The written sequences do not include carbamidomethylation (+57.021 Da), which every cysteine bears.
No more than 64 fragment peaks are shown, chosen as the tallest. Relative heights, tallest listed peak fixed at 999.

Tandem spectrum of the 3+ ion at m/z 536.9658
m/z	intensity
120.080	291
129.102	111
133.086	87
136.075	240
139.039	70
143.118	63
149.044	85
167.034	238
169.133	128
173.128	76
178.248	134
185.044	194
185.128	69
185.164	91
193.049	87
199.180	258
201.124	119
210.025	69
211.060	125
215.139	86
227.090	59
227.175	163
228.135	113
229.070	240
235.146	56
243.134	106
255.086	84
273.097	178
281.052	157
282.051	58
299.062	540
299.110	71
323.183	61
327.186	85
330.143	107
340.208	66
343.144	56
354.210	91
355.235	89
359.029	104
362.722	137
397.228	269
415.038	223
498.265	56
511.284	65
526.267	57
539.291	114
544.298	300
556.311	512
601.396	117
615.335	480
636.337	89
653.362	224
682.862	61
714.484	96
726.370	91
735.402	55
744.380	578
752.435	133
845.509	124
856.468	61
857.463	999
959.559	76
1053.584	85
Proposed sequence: LLQSNPVLEAFGNAK[Label:13C(6)15N(2)], probability 99%
Molecular formula: C66[13C]6H117N17[15N]2O22; Error: -0.4 ppm; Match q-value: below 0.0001; Observed mass: 1607.876 Da; Order taken from the database: S4-N5, N13-K15
What each peak is:
  120.080 F immonium
  199.180 a2
  215.139 int. LE-28
  227.175 b2
  243.134 int. LE
  323.183 y3-17
  330.143 int. QSN
  340.208 y3
  355.235 b3
  397.228 y4
  544.298 y5
  556.311 b5
  615.335 y6
  636.337 b6-17
  653.362 b6
  682.862 y13-18(2+)
  726.370 y7-18
  735.402 b7-17
  744.380 y7
  752.435 b7
  857.463 y8
  1053.584 y10

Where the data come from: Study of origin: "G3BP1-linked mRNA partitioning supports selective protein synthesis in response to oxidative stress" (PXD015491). The biological material was derived from Homo sapiens. Recorded for this sample: strain: PC-3; material: cells; extract: streptavidin pull-down of APEX-biotinylated proteins; silac mix: light empty-vector APEX control and heavy APEX-G3BP1. The protease used was trypsin. Mass spectrometer: Orbitrap Fusion Lumos. Fragmentation method: HCD.